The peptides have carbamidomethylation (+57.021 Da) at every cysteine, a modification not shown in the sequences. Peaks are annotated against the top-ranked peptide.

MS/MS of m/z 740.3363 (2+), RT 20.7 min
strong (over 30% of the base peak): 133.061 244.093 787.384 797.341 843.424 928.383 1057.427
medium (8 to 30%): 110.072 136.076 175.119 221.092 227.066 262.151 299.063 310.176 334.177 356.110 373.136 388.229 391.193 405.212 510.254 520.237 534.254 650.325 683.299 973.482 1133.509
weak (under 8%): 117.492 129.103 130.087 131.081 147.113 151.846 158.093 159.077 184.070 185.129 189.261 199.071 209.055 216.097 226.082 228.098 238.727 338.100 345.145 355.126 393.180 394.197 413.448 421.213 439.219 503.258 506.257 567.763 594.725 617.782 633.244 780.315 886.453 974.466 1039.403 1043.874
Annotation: y6+ at 787.384, y1+ at 175.119, y5+ at 650.325, y3+ at 388.229, y9+ at 1133.509, immonium H at 110.072, y8+ at 973.482, b3-H2O+ at 228.098, y4+ at 503.258, y10++ at 617.782, y6++ at 394.197, y7+ at 886.453, b2+ at 159.077, a2+ at 131.081, y1-NH3+ at 158.093
Plausible peptides:
  ASSTCSVHFDNVR | 99%
Monoisotopic mass: 1478.6572 Da | Precursor mass error: +0.6 ppm | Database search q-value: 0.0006 | Precursor neutral mass: 1478.658 Da

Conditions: The digest was prepared with trypsin. Method used for fragmentation: HCD.